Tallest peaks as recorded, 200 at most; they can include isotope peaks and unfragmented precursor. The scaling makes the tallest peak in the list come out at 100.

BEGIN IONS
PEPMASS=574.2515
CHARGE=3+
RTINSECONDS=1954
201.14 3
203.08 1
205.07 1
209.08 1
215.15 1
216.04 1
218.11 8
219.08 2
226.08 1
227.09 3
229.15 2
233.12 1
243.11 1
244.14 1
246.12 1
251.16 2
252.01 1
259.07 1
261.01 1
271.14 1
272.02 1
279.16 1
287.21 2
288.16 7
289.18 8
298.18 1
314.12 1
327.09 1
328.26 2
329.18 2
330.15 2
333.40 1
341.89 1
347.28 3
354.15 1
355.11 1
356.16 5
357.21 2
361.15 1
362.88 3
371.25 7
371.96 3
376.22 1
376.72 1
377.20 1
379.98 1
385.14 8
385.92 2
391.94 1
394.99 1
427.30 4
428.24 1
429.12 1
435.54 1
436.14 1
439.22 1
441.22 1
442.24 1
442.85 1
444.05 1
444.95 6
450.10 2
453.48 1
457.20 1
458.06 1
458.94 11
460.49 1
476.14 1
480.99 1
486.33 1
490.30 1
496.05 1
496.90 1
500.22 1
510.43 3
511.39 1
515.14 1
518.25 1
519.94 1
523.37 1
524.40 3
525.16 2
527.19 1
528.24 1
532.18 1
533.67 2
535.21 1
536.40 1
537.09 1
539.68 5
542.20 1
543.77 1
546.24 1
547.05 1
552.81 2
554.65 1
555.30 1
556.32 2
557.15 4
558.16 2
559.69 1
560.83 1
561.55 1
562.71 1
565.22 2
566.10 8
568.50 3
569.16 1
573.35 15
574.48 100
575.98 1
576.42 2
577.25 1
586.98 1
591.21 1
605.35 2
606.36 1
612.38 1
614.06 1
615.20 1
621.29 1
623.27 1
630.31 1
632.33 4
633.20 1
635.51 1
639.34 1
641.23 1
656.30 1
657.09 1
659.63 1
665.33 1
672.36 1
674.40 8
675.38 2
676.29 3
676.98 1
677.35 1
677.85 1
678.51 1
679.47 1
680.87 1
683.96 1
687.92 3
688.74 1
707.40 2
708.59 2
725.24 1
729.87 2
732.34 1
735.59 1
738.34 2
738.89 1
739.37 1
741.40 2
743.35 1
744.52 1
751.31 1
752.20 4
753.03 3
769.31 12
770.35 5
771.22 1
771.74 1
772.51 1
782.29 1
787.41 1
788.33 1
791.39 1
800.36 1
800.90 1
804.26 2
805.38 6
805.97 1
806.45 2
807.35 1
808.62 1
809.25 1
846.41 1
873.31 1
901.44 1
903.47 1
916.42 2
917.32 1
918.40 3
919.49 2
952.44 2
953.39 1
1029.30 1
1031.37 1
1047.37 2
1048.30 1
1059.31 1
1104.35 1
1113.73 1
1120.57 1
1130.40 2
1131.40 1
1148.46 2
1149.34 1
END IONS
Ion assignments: y3 +EAK at 347.28, y6 +TPE at 674.40, y7 +M at 805.38, y8 +F at 952.44, y11 2+ +RDH at 680.87, y12 2+ +D at 738.34, b2 +NM at 246.12, b3 +D at 361.15, b5 +RD at 632.33, b6 +H at 769.31, b6 2+ at 385.14, b7 +F at 916.42, b7 2+ at 458.94, b8 +M at 1047.37, b8 2+ at 524.40, b9 +T at 1148.46, b10 2+ +P at 623.27, b11 2+ +E at 687.92, b12 2+ +E at 752.20, y2-NH3 at 201.14, y5-H2O at 555.30, y5-NH3 at 556.32, b2-NH3 at 229.15, b6-H2O at 751.31, a6 at 741.40, b9-H2O 2+ or b9-NH3 2+ at 566.10, b5 13C at 633.20, y6 13C at 675.38, b6 13C at 770.35, b7 13C at 917.32, y8 13C at 953.39, b8 13C at 1048.30, b9 13C at 1149.34
Shortlist:
1) NMDRDHFMTPEEAK: 99%
Modifications: none
Chemical formula: C71H109N21O25S2
Calculated monoisotopic mass: 1719.7345 Da
Precursor mass error: -1.1 ppm
Bond coverage: 10 of 13
Neutral mass: 1719.733 Da
Specificity: one end was not made by the enzyme
Residues whose order the peaks leave open: N1-M2, R4-D5, A13-K14

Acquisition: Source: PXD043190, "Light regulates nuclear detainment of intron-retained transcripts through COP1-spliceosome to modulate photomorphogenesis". The sample material stems from Arabidopsis thaliana. Conditions of this sample: genotype: DCS5 overexpression (YFP tag); treatment: immunoprecipitation bait DCS5 (YFP tag). Digest: trypsin. Data were collected with HCD fragmentation on Orbitrap Fusion. Fragment tolerance: 0.5 m/z.